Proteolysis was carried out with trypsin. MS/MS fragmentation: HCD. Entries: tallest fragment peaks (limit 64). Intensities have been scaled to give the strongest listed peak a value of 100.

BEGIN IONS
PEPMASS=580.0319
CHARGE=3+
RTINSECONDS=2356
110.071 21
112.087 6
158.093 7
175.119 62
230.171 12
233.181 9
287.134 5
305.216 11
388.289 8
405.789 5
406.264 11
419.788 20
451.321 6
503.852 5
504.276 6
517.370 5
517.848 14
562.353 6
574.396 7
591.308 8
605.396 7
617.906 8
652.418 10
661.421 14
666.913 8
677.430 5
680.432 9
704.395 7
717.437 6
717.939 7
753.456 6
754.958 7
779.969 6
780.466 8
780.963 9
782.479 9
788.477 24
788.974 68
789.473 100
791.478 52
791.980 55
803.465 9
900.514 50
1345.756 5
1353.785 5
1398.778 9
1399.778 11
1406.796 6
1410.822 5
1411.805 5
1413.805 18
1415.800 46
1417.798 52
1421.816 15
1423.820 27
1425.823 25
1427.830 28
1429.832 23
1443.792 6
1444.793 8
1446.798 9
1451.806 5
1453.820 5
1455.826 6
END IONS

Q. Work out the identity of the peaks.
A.
175.119: y1
900.514: y8
419.788: b2(2+)
517.848: b4(2+)
661.421: b7(2+)
305.216: cleaved tag
406.264: b1
652.418: b7-H2O(2+)
782.479: b9(2+)
803.465: y7
666.913: y9(2+)
617.906: b6(2+)
591.308: y5
704.395: y6
158.093: y1-NH3
574.396: b5(2+)
504.276: y4
112.087: immonium R-NH3
287.134: y2-NH3

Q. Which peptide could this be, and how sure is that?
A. [TMTpro]-TK[TMTpro]PVLSSLER [very high]

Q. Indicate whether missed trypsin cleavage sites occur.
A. The peptide contains none.

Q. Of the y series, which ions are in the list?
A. y1, y4, y5, y6, y7, y8 and y9.

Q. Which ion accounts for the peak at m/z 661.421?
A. m/z 661.421 represents b7(2+), namely the first 7 residues (TKPVLSS), charge 2+.